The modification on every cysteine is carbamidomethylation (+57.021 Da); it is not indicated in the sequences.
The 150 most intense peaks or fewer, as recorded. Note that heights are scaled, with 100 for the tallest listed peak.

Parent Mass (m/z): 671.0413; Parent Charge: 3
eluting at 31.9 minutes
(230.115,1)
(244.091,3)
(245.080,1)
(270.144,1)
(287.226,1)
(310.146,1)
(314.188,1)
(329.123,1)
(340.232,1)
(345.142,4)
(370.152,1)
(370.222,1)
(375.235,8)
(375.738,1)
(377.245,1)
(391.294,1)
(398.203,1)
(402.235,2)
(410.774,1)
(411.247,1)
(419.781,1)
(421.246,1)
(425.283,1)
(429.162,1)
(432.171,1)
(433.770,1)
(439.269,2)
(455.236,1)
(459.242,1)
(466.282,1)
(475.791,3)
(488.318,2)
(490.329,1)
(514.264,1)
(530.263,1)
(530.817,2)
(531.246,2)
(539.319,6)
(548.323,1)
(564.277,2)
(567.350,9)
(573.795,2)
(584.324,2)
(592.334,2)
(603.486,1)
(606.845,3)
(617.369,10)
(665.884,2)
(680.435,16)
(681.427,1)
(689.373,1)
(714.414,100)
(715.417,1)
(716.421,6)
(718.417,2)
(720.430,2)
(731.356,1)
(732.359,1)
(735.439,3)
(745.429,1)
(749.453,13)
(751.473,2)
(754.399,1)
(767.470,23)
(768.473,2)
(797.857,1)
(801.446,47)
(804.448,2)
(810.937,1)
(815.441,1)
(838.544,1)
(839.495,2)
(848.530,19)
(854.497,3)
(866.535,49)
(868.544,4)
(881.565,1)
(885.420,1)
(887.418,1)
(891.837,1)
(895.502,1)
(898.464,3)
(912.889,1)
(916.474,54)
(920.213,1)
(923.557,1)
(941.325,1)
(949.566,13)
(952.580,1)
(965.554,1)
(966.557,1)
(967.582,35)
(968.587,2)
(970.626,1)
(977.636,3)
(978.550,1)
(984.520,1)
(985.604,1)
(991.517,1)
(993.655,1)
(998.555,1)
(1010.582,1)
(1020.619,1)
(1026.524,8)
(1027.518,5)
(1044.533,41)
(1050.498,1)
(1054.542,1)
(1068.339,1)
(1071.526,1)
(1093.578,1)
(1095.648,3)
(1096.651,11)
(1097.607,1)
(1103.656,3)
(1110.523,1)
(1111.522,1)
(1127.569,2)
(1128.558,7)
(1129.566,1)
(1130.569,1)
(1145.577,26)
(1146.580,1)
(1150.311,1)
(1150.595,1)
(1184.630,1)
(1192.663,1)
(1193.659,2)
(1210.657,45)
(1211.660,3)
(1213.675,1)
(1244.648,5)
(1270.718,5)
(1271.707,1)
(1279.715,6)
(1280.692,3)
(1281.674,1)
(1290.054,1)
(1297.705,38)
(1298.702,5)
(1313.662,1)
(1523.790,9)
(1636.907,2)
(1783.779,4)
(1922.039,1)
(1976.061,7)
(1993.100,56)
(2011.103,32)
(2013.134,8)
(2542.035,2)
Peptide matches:
1) KPIDILSVTQDSPEIVTR	0.99
Formula: C88H151N23O30
Error: +1.2 ppm
Cleavages seen: 11 of 17
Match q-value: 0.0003
Observed mass: 2010.102 Da
Labelled peaks: y6 at 714.41 | y8 at 916.47 | b8 at 866.54 | y7 at 801.45 | b11 at 1210.66 | y9 at 1044.53 | b12 at 1297.71 | b9 at 967.58 | p at 2011.10 | y10 at 1145.58 | b7 at 767.47 | b8-H2O at 848.53 | b6 at 680.44 | b7-H2O at 749.45 | b9-H2O at 949.57 | y5 at 617.37 | b5 at 567.35 | b14 at 1523.79 | y3 at 375.24 | y9-H2O at 1026.52 | y10-NH3 at 1128.56 | b10-H2O++ at 539.32 | y11 at 1244.65 | b12 13C at 1298.70 | TQD internal at 345.14 | y8-H2O at 898.46 | b10 at 1095.65 | b11 13C at 1211.66 | QD internal at 244.09 | b7 13C at 768.47 | y4 at 488.32 | y10-H2O at 1127.57 | b9 13C at 968.59 | b13-NH3++ at 689.37 | y10 13C at 1146.58 | y10-NH3 13C at 1129.57 | y6 13C at 715.42 | a8 at 838.54 | b10++ at 548.32 | TQDS internal at 432.17 | TQ internal at 230.12 | y10-NH3 13C2 at 1130.57 | DSPE internal at 429.16 | b11-H2O at 1192.66 | b8++ at 433.77 | y12-H2O at 1313.66

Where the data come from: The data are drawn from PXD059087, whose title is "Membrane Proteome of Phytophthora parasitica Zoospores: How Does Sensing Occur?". Sample source (organism): Phytophthora nicotianae. Sample details: material: zoospore cell body membrane fraction; time: zoospore stage; medium: V8 liquid medium, then 2% water agar for 7 days, zoospores released in water; extract: membrane-enriched (Mem-PER), SDS-PAGE gel band in-gel tryptic digest. Digestion was done with trypsin. Data acquired on timsTOF Pro.